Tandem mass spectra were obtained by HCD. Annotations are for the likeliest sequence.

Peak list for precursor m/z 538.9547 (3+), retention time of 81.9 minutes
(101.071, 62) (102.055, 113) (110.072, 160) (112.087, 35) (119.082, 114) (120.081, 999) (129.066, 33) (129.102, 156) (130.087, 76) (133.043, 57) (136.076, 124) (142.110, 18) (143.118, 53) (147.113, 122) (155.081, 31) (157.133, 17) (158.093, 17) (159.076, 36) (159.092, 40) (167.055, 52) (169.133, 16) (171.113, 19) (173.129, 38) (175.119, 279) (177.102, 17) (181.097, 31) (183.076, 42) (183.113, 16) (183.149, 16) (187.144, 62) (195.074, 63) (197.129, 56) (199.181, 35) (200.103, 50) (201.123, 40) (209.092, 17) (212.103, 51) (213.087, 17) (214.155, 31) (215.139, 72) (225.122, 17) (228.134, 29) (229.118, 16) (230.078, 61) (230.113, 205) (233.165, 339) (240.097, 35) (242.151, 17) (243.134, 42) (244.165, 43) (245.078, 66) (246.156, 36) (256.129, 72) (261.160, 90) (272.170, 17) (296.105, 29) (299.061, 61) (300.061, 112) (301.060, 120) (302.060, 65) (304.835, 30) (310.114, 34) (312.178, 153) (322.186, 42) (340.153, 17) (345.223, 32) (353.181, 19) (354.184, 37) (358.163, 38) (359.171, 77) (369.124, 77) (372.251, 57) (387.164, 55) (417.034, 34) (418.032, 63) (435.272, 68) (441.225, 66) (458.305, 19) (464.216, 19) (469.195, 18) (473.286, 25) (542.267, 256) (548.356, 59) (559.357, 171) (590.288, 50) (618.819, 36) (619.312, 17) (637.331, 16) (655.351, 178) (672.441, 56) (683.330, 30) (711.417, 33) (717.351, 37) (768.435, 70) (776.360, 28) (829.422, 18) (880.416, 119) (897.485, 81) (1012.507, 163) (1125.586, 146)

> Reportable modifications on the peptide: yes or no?
No, none.

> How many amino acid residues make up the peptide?
Peptide length = 13 residues.

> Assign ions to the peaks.
mz,ion
101.071,immonium Q
102.055,immonium E
110.072,immonium H
112.087,immonium R-NH3
120.081,immonium F
158.093,y1-NH3
175.119,y1
187.144,LT-CO internal
197.129,LT-H2O internal
201.123,LD-CO internal
212.103,TQ-H2O internal
214.155,QL-CO internal
215.139,LT internal
225.122,EL-H2O internal
229.118,LD internal
230.113,TQ internal
233.165,a2
242.151,QL internal
243.134,EL internal
245.078,DE internal
261.160,b2
312.178,y2
340.153,LDE-H2O internal
358.163,LDE internal
441.225,y3
542.267,y4
618.819,y10-NH3++
655.351,y5
768.435,y6
829.422,b7-H2O
897.485,y7
1012.507,y8
1125.586,y9

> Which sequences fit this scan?
FLTQLDELLTEHR 99%

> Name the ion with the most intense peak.
The signal at m/z 120.081 is annotated immonium F: the immonium ion of phenylalanine.

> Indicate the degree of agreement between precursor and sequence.
The m/z should be 538.9544 in theory, so the error is +0.6 ppm.

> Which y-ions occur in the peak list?
y1, y2, y3, y4, y5, y6, y7, y8 and y9.